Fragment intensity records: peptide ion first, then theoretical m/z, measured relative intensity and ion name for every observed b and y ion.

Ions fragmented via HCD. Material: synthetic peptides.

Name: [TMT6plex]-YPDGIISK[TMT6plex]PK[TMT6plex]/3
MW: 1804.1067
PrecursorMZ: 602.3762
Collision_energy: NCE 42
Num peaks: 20
376.276 20 y1
393.234 62 b1
415.797 3 y3^2+
459.313 12 y4^2+
473.328 100 y2
490.286 1 b2
515.855 13 y5^2+
572.397 3 y6^2+
600.908 30 y7^2+
605.313 26 b3
658.421 4 y8^2+
662.335 16 b4
666.900 6 b8^2+
706.948 36 y9^2+
775.419 13 b5
830.586 3 y3
888.503 4 b6
917.618 13 y4
975.535 4 b7
1030.703 6 y5

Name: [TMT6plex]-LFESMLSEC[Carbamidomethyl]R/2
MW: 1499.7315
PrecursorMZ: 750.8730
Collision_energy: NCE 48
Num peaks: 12
175.119 82 y1
335.150 70 y2
343.254 100 b1
490.323 42 b2
551.224 10 y4
619.365 63 b3
706.397 88 b4
837.438 38 b5
882.381 19 y7
950.522 12 b6
1011.423 10 y8
1158.492 12 y9

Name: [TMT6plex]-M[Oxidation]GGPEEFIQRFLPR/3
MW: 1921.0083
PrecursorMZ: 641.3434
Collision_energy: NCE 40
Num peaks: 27
175.119 58 y1
272.172 58 y2
344.716 3 y5^2+
377.206 5 b1
385.256 19 y3
408.746 5 y6^2+
434.227 6 b2
465.288 4 y7^2+
491.249 22 b3
532.324 40 y4
538.822 59 y8^2+
603.343 41 y9^2+
667.864 3 y10^2+
688.425 2 y5
695.853 8 b10^2+
716.391 23 y11^2+
717.344 12 b5
744.902 27 y12^2+
769.387 3 b11^2+
773.412 100 y13^2+
825.929 1 b12^2+
846.386 18 b6
874.456 2 b13^2+
993.455 7 b7
1076.636 4 y8
1106.539 2 b8
1431.774 3 y11

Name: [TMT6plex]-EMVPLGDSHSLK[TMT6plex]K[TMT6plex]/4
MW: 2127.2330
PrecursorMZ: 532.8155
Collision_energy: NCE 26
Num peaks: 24
357.574 25 y5^3+
359.213 5 b1
367.270 7 y2^2+
376.276 3 y1
386.585 45 y6^3+
423.812 18 y3^2+
424.927 8 y7^3+
443.935 14 y8^3+
467.328 67 y4^2+
481.629 2 y9^3+
490.253 18 b2
513.980 38 y10^3+
535.858 41 y5^2+
579.374 24 y6^2+
589.322 100 b3
598.303 13 b9^2+
636.887 18 y7^2+
641.819 9 b10^2+
665.398 78 y8^2+
721.940 18 y9^2+
770.467 26 y10^2+
799.459 8 b5
971.507 38 b7
1058.539 17 b8

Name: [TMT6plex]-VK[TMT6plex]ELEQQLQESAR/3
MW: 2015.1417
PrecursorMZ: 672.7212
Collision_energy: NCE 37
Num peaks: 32
175.119 46 y1
246.156 7 y2
329.239 19 b1
333.188 37 y3
343.752 11 b2^2+
352.190 2 y6^2+
408.273 73 b3^2+
462.231 16 y4
464.815 36 b4^2+
529.337 72 b5^2+
590.289 27 y5
593.366 59 b6^2+
657.395 100 b7^2+
686.497 3 b2
703.373 33 y6
713.937 36 b8^2+
777.966 19 b9^2+
815.539 5 b3
831.432 21 y7
842.488 13 b10^2+
844.462 27 y12^2+
886.004 5 b11^2+
921.522 22 b12^2+
928.623 4 b4
959.490 26 y8
1057.666 8 b5
1088.533 17 y9
1185.724 5 b6
1201.617 12 y10
1313.783 3 b7
1330.660 8 y11
1426.867 1 b8

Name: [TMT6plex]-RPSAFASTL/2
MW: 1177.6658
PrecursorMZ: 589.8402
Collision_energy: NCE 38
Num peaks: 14
132.102 28 y1
233.150 63 y2
320.182 7 y3
321.200 9 b4^2+
386.271 28 b1
394.734 50 b5^2+
430.253 75 b6^2+
473.769 100 b7^2+
524.293 60 b8^2+
641.393 11 b4
788.462 26 b5
859.499 32 b6
946.531 31 b7
1047.578 7 b8

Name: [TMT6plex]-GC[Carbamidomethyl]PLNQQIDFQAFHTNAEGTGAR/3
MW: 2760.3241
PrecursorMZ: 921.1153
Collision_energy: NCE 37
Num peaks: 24
175.119 32 y1
287.192 10 b1
303.178 6 y3
447.222 100 b2
461.247 38 y5
507.242 15 y10^2+
544.275 9 b3
590.289 12 y6
657.359 68 b4
661.326 15 y7
753.858 5 y14^2+
771.402 66 b5
775.369 40 y8
876.417 73 y9
899.461 48 b6
1013.476 48 y10
1027.519 39 b7
1140.603 14 b8
1160.544 33 y11
1231.581 31 y12
1255.630 30 b9
1359.640 12 y13
1506.708 11 y14
1621.735 14 y15

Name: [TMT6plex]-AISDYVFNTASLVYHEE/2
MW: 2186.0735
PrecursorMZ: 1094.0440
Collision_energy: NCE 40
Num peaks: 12
277.103 3 y2
301.207 36 b1
414.162 38 y3
414.291 22 b2
501.323 9 b3
577.225 6 y4
616.350 91 b4
779.414 81 b5
878.482 100 b6
1025.551 34 b7
1139.593 16 b8
1398.710 3 b11

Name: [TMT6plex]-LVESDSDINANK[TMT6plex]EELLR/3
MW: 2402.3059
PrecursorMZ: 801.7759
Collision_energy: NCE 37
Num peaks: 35
175.119 96 y1
288.203 11 y2
343.254 100 b1
401.287 32 y3
442.323 54 b2
508.819 8 y6^2+
530.330 32 y4
565.840 8 y7^2+
571.365 42 b3
601.359 18 y8^2+
658.397 46 b4
659.372 15 y5
714.922 89 y10^2+
815.952 47 y12^2+
860.456 8 b6
872.978 6 b12^2+
873.465 8 y13^2+
916.981 16 y14^2+
937.499 9 b13^2+
975.483 78 b7
981.503 14 y15^2+
1002.020 19 b14^2+
1031.037 24 y16^2+
1058.562 10 b15^2+
1088.567 14 b8
1115.104 20 b16^2+
1130.673 6 y7
1201.710 8 y8
1202.610 6 b9
1315.753 10 y9
1387.690 3 b11
1428.837 4 y10
1543.864 1 y11
1630.896 3 y12
1832.955 1 y14

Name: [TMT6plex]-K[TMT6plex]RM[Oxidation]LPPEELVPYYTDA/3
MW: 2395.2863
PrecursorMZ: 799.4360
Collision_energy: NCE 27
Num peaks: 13
205.082 7 y2
306.130 8 y3
469.193 6 y4
502.328 2 b4^2+
663.902 3 b7^2+
728.423 11 b8^2+
729.309 22 y6
784.965 31 b9^2+
834.500 100 b10^2+
883.026 2 b11^2+
964.558 17 b12^2+
1046.089 7 b13^2+
1096.613 2 b14^2+

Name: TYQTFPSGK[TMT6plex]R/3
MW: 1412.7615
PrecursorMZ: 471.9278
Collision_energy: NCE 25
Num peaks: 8
175.119 2 y1
265.118 9 b2
387.245 11 y5^2+
393.177 2 b3
460.779 9 y6^2+
511.303 44 y7^2+
575.333 100 y8^2+
656.864 5 y9^2+

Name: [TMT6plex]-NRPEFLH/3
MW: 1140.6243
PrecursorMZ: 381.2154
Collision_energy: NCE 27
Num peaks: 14
156.077 79 y1
250.661 11 b2^2+
269.161 3 y2
321.666 4 y5^2+
344.213 3 b1
363.708 34 b4^2+
416.229 4 y3
437.243 56 b5^2+
493.785 100 b6^2+
500.314 1 b2
545.272 2 y4
642.325 4 y5
726.410 1 b4
873.478 5 b5

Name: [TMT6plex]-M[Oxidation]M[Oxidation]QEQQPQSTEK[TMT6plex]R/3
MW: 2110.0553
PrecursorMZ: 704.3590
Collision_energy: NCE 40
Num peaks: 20
175.119 41 y1
266.692 49 y2^2+
331.213 3 y3^2+
377.206 12 b1
381.737 7 y4^2+
425.253 7 y5^2+
489.283 2 y6^2+
532.377 24 y2
537.809 62 y7^2+
601.838 8 y8^2+
665.867 19 y9^2+
730.389 11 y10^2+
762.467 8 y4
794.418 13 y11^2+
849.499 20 y5
977.558 9 y6
1074.610 100 y7
1202.669 10 y8
1330.728 7 y9
1459.770 3 y10